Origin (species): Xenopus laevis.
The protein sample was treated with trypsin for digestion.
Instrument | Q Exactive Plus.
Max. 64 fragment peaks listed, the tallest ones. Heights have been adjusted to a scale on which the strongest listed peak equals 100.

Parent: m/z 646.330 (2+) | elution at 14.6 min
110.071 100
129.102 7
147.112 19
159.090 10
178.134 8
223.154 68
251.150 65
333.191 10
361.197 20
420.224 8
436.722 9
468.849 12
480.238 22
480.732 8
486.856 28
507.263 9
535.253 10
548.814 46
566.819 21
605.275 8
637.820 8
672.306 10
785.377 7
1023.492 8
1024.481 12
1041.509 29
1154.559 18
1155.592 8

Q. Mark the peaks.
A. y1 at 147.112 | y2 at 333.191 | y3 at 420.224 | y4 at 535.253 | y5 at 672.306 | y8 at 1041.509 | b2 at 251.150 | b4 at 507.263 | b7(2+) at 436.722 | b8(2+) at 480.238 | y1-H2O at 129.102 | y8-H2O at 1023.492 | y8-NH3 at 1024.481 | b3-H2O at 361.197 | a2 at 223.154 | precursor-NH3(2+) at 637.820 | imm(H) at 110.071 | imm(W) at 159.090

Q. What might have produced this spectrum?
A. HLQQLHDSWK
Reliability: 0.99